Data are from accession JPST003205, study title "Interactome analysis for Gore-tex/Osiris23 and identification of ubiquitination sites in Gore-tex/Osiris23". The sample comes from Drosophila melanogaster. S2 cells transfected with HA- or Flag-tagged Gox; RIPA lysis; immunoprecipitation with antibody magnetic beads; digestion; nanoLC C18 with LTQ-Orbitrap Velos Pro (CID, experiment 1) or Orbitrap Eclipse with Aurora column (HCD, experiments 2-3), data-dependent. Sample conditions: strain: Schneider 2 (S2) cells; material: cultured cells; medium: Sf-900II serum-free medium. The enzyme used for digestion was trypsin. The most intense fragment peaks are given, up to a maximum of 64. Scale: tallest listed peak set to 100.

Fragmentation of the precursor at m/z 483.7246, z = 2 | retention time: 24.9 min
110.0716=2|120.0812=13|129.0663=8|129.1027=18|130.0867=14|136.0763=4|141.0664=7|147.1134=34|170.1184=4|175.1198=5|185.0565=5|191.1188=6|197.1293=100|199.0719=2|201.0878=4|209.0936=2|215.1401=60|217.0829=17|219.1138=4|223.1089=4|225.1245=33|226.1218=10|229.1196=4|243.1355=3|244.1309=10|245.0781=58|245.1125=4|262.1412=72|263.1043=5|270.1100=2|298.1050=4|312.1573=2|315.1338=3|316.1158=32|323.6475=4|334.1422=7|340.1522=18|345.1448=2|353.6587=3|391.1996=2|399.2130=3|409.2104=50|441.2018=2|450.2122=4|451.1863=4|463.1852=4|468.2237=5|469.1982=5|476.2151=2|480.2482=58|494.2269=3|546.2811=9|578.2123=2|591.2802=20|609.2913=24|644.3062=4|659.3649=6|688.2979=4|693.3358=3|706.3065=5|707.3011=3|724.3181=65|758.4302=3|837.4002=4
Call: ELDEAFDK (prob. 0.99)
Modified residues: none
Formula: C42H63N9O17
Calculated mass: 965.4342 Da
Mass error: +0.5 ppm
Intensity explained: 74%
Bonds covered: 7 of 7
From protein: Myosin heavy chain, non-muscle (zip, Q99323)
Neutral mass: 965.435 Da
Order not shown by the fragments: none
Peak assignments:
110.0716=2 [unknown]|120.0812=13 [F immonium]|129.0663=8 [unknown]|129.1027=18 [y1-18]|130.0867=14 [y1-17]|136.0763=4 [unknown]|141.0664=7 [unknown]|147.1134=34 [y1]|170.1184=4 [unknown]|175.1198=5 [unknown]|185.0565=5 [unknown]|191.1188=6 [AF-28 internal]|197.1293=100 [unknown]|199.0719=2 [unknown]|201.0878=4 [EA internal]|209.0936=2 [unknown]|215.1401=60 [a2]|217.0829=17 [DE-28 internal]|219.1138=4 [AF internal]|223.1089=4 [unknown]|225.1245=33 [b2-18]|226.1218=10 [unknown]|229.1196=4 [LD internal]|243.1355=3 [b2]|244.1309=10 [y2-18]|245.0781=58 [DE internal]|245.1125=4 [y2-17]|262.1412=72 [y2]|263.1043=5 [FD internal]|270.1100=2 [unknown]|298.1050=4 [DEA-18 internal]|312.1573=2 [unknown]|315.1338=3 [unknown]|316.1158=32 [DEA internal]|323.6475=4 [unknown]|334.1422=7 [AFD internal]|340.1522=18 [b3-18]|345.1448=2 [unknown]|353.6587=3 [y6-18^2]|391.1996=2 [y3-18]|399.2130=3 [unknown]|409.2104=50 [y3]|441.2018=2 [unknown]|450.2122=4 [unknown]|451.1863=4 [unknown]|463.1852=4 [DEAF internal]|468.2237=5 [unknown]|469.1982=5 [b4-18]|476.2151=2 [unknown]|480.2482=58 [y4]|494.2269=3 [unknown]|546.2811=9 [unknown]|578.2123=2 [unknown]|591.2802=20 [y5-18]|609.2913=24 [y5]|644.3062=4 [unknown]|659.3649=6 [unknown]|688.2979=4 [unknown]|693.3358=3 [unknown]|706.3065=5 [y6-18]|707.3011=3 [unknown]|724.3181=65 [y6]|758.4302=3 [unknown]|837.4002=4 [y7]